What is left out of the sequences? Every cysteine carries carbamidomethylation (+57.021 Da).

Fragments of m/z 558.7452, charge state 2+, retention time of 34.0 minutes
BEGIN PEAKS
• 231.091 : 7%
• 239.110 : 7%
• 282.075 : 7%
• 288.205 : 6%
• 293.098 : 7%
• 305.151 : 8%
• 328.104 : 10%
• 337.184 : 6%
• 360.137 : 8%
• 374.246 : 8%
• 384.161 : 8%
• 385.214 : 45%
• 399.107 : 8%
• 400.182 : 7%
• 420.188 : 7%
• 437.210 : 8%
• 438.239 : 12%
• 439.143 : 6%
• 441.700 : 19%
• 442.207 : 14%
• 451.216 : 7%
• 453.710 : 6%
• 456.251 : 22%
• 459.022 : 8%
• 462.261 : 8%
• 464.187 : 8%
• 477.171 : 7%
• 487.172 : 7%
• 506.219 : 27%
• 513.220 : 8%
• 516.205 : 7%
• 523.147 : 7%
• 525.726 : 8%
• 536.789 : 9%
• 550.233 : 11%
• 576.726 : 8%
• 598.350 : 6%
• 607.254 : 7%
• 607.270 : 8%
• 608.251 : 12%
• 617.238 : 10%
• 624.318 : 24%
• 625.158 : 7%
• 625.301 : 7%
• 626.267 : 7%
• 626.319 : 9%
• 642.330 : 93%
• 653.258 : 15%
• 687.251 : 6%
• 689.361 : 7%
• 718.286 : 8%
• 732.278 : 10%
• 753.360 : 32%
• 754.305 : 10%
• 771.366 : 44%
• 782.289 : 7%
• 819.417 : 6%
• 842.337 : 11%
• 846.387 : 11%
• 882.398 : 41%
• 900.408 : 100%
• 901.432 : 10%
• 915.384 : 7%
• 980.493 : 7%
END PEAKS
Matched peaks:
385.21	y3 +HTK
456.25	y4 +A
642.33	y5 +W
771.37	y6 +E
900.41	y7 +E
732.28	b6
438.24	y4-H2O
624.32	y5-H2O
625.30	y5-NH3
753.36	y6-H2O
882.40	y7-H2O
441.70	y7-H2O++
506.22	y8-H2O++
328.10	b3-H2O
550.23	precursor-NH3++
239.11	int(HT)
516.21	int(EEWA)
Call: SEEEWAHTK
ID confidence: 0.99
Other contenders: none found
Chemical formula: C48H69N13O18; Error: -11.2 ppm; Bonds covered: 5 of 8; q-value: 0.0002; Precursor neutral mass: 1115.476 Da; Order not shown by the fragments: S1-E2, H7-K9

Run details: Sample conditions: organism: Macaca fascicularis; material: sperm. Protease for the digest: trypsin. These spectra were measured on timsTOF Pro.